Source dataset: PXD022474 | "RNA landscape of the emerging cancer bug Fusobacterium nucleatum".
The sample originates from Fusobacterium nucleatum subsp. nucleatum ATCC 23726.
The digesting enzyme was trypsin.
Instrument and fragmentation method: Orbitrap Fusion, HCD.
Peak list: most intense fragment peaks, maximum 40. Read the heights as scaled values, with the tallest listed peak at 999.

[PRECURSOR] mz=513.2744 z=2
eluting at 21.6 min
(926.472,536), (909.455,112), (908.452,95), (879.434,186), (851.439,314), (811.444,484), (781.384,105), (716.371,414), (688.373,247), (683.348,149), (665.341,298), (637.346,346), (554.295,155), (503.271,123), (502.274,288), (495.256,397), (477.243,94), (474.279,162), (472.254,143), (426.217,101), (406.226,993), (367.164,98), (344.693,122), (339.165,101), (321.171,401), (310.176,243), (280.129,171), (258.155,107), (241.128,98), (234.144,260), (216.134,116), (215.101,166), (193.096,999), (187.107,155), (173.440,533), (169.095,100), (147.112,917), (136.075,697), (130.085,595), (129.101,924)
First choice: VDTRPFYK - 99%
Modified residues: none | Error: +0.1 ppm | Intensity explained: 61% | Bonds covered: 5 of 7 | Protein match: Phophatidylinositol-4-phosphate 5-kinase (HMPREF0397_0610, D5RBM5) | Species: Fusobacterium nucleatum | Precursor neutral mass: 1024.534 Da | Residues the ladder does not order: T3-R4, P5-F6
Ions assigned:
y1-H2O	129.10
y1-NH3	130.09
imm Y	136.08
y1	147.11
a2	187.11
b2	215.10
TR internal	258.16
y2	310.18
y6²⁺	406.23
b4	472.25
TRPF internal	502.27
y4	554.30
a6	688.37
b6	716.37
y6	811.44
a7	851.44
b7	879.43
y7-H2O	908.45
y7	926.47